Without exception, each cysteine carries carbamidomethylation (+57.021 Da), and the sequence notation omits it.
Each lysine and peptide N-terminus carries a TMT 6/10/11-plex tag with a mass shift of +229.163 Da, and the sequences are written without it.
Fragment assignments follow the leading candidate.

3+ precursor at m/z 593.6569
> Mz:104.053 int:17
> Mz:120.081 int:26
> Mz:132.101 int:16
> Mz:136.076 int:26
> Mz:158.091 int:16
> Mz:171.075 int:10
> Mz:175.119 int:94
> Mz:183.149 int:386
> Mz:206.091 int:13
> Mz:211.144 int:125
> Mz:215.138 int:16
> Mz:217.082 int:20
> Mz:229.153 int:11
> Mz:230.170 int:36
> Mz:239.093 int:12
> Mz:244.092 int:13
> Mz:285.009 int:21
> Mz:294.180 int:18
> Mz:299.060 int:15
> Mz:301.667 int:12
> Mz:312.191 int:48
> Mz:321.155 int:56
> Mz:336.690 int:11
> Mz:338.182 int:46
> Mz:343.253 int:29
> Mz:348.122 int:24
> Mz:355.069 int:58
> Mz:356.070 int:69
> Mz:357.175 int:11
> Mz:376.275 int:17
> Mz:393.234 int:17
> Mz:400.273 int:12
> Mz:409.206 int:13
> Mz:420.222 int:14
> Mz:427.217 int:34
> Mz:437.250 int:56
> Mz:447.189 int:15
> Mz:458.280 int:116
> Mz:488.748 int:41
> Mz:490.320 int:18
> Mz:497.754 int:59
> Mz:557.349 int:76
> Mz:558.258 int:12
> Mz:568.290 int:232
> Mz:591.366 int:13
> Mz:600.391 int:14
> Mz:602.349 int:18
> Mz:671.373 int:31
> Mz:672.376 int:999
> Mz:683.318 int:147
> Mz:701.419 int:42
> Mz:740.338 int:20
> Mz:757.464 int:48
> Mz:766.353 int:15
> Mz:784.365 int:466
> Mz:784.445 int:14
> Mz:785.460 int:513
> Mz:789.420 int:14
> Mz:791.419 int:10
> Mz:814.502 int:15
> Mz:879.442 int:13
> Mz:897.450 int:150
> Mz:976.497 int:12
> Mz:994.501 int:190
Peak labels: 175.119 [y1+], 338.182 [y2+], 437.250 [y3+], 568.290 [y4+], 683.318 [y5+], 784.365 [y6+], 897.450 [y7+], 994.501 [y8+], 497.754 [y8++], 343.253 [b1+], 458.280 [b2+], 557.349 [b3+], 672.376 [b4+], 785.460 [b5+], 158.091 [y1-NH3+], 321.155 [y2-NH3+], 420.222 [y3-NH3+], 766.353 [y6-H2O+], 879.442 [y7-H2O+], 976.497 [y8-H2O+], 488.748 [y8-H2O++], 757.464 [a5+], 183.149 [internal LP-CO], 211.144 [internal LP], 215.138 [internal IT], 217.082 [internal TD], 294.180 [internal PIT-H2O], 312.191 [internal PIT], 348.122 [internal TDM], 427.217 [internal PITD], 447.189 [internal TDMV], 558.258 [internal PITDM], 104.053 [imm. M], 136.076 [imm. Y], 230.170 [tag ion]
Peptide candidates:
1. LDVDLPITDMVYR (almost certain, 99%)
Mass error: +0.1 ppm; Intensity explained: 88%; Bonds covered: 12 of 12; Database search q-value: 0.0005; Residues whose order the peaks leave open: none

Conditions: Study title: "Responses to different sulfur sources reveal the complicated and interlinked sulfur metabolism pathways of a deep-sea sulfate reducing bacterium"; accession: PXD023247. Sample species: Oceanidesulfovibrio marinus. Sample conditions: run type: fraction series; strain: CS1; material: cells. Cleaved with trypsin. Instrument and fragmentation method: Q Exactive Plus, HCD.